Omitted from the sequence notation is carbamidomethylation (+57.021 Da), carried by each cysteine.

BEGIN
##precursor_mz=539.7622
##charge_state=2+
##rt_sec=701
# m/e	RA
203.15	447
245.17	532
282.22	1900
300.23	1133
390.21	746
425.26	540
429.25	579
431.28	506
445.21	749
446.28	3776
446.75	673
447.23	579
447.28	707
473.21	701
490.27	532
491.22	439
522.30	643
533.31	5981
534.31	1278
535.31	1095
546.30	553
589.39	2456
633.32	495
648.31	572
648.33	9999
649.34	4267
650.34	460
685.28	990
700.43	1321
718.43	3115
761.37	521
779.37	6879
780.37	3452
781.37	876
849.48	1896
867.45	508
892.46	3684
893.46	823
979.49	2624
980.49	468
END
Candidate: VSLMDSPSSR - high
Modifications: none
Elemental formula: C43H75N13O17S
Theoretical neutral mass: 1077.5125 Da
Error: -2.4 ppm
Explained intensity: 74%
Bonds covered: 6 of 9
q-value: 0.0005
Source protein: Vacuolar protein 8 (VAC8, P39968)
Position in protein: 257-266
Organism: Saccharomyces cerevisiae
Observed mass: 1077.510 Da
Matched peaks: 648.33 y6, 779.37 y7, 533.31 y5, 649.34 y6 iso1, 446.28 y4, 892.46 y8, 780.37 y7 iso1, 979.49 y9, 282.22 b3-H2O, 534.31 y5 iso1, 300.23 b3, 893.46 y8 iso1, 390.21 y7(2+), 446.75 y8(2+), 429.25 y4-NH3, 546.30 b5, 245.17 y2-NH3, 490.27 y9(2+), 761.37 y7-H2O, 431.28 b4, 633.32 b6, 980.49 y9 iso1

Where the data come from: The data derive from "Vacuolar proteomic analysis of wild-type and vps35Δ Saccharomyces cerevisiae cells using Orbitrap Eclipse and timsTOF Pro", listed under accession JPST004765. Species: Saccharomyces cerevisiae. Digestion protease: trypsin. MS2 resolution: low (0.5 m/z tolerance).